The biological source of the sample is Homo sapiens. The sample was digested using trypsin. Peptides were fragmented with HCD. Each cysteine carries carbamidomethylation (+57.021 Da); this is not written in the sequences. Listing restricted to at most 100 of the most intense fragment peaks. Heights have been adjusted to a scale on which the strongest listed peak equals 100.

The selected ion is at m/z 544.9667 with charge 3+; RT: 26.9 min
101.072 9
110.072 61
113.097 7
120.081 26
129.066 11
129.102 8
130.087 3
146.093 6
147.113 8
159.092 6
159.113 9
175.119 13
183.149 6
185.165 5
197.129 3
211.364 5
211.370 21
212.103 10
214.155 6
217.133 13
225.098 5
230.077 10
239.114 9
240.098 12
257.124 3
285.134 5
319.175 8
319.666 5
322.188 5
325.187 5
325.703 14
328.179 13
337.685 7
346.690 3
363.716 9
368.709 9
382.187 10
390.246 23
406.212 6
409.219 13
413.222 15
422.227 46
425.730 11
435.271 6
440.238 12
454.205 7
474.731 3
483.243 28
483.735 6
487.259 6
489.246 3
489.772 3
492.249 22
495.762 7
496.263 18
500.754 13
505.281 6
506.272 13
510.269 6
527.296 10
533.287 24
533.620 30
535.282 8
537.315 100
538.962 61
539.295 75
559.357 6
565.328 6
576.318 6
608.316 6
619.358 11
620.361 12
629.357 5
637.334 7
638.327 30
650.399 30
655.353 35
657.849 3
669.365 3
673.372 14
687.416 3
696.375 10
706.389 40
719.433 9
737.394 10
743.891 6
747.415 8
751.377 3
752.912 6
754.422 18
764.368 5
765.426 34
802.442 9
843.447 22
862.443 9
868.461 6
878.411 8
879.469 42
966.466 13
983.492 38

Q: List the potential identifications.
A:
  QLREQVNDLFSRK (0.99)

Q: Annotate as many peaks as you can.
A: 101.072 a1 | 120.081 imm(F) | 129.102 y1-H2O | 130.087 y1-NH3 | 147.113 y1 | 214.155 a2 | 230.077 int(ND) | 319.175 b5-H2O^2+ | 319.666 b5-NH3^2+ | 325.703 y5^2+ | 328.179 b5^2+ | 368.709 b6-H2O^2+ | 390.246 y3 | 425.730 b7-H2O^2+ | 440.238 y7^2+ | 483.243 b8-H2O^2+ | 483.735 b8-NH3^2+ | 489.772 y8^2+ | 492.249 b8^2+ | 510.269 b4-NH3 | 527.296 b4 | 537.315 y4 | 538.962 p-H2O^3+ | 539.295 p-NH3^3+ | 638.327 b5-NH3 | 650.399 y5 | 655.353 b5 | 696.375 y11^2+ | 737.394 b6-NH3 | 743.891 b12^2+ | 747.415 y6-H2O | 752.912 y12^2+ | 754.422 b6 | 765.426 y6 | 862.443 y7-NH3 | 868.461 b7 | 879.469 y7 | 966.466 b8-NH3 | 983.492 b8
Probably mixed in: PFHSLSPFR (2+, m/z 544.29): 175.119 y1 | 322.188 y2 | 382.187 b3 | 506.272 y4 | 619.358 y5 | 706.389 y6 | 843.447 y7